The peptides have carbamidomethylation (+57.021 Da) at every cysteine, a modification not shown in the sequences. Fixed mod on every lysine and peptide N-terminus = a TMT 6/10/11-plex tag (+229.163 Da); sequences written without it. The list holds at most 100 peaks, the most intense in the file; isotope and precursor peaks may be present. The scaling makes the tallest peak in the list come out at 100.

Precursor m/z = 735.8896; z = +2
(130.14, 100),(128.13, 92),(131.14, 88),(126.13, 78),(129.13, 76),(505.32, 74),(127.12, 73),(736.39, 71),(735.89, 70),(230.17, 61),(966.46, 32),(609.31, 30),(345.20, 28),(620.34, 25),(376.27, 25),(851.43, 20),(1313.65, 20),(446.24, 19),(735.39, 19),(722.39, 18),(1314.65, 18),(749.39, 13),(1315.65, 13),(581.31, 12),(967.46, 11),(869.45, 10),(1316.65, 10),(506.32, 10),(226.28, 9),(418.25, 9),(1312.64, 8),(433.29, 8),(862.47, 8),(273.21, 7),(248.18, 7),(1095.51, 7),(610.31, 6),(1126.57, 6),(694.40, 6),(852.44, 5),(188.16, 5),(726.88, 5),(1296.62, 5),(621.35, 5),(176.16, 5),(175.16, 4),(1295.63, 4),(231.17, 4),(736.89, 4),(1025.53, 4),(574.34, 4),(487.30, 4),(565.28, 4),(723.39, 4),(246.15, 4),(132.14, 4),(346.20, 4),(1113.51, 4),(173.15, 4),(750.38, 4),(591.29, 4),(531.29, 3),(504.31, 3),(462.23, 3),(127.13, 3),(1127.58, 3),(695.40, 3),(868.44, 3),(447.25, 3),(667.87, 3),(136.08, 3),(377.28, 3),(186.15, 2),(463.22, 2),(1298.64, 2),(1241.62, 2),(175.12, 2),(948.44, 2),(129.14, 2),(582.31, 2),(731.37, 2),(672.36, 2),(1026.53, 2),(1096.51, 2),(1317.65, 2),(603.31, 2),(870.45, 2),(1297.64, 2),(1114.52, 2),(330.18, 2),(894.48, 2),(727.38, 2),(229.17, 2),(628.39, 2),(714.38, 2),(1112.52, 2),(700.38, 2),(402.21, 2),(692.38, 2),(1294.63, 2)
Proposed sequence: DTYIEN[Deamidated]EK, 0.99
PTMs: deamidation on N6; Calculated monoisotopic mass: 1469.7655 Da; Precursor error: -0.6 ppm; Cleavages seen: 7 of 7; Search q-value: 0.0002; Source protein: Dolichyl-diphosphooligosaccharide--protein glycosyltransferase subunit 1 (RPN1, P04843); Position in protein: 580-587; Protein's organism: Homo sapiens; Observed mass: 1469.765 Da
Assigned peaks: y1 +K (376.27), y2 +E (505.32), y3 +N[Deamidated] (620.34), y4 +E (749.39), y5 +I (862.47), y6 +Y (1025.53), y7 +T (1126.57), b1 +D (345.20), b2 +T (446.24), b3 +Y (609.31), b4 +I (722.39), b5 +E (851.43), b6 +N[Deamidated] (966.46), y2-H2O (487.30), y3-NH3 (603.31), y4-H2O (731.37), b3-H2O (591.29), b6-H2O (948.44), a2 (418.25), a3 (581.31), a4 (694.40), prec-H2O(2+) (726.88), prec(2+) (735.89), imm. Y (136.08), whole tag (230.17), reporter (126.13), reporter (127.12), reporter (127.13), reporter (128.13), reporter (129.13), reporter (129.14), reporter (130.14), reporter (131.14), reporter 13C (132.14), whole tag 13C (231.17), b1 13C (346.20), y1 13C (377.28), b2 13C (447.25), y2 13C (506.32), a3 13C (582.31), b3 13C (610.31), y3 13C (621.35), a4 13C (695.40), b4 13C (723.39), prec-H2O(2+) 13C (727.38), prec(2+) 13C (736.39), prec(2+) 13C2 (736.89), b5 13C (852.44), b6 13C (967.46), y6 13C (1026.53), y7 13C (1127.58)

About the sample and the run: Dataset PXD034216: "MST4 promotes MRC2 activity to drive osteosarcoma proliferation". The sample originates from Homo sapiens. Sample details: strain: SaOS-2; material: osteosarcoma cells; tmt mix: MST4 overexpression and empty vector control, three replicates each. Cleavage enzyme: trypsin. Instrument used: Orbitrap Fusion. Fragmentation used: HCD.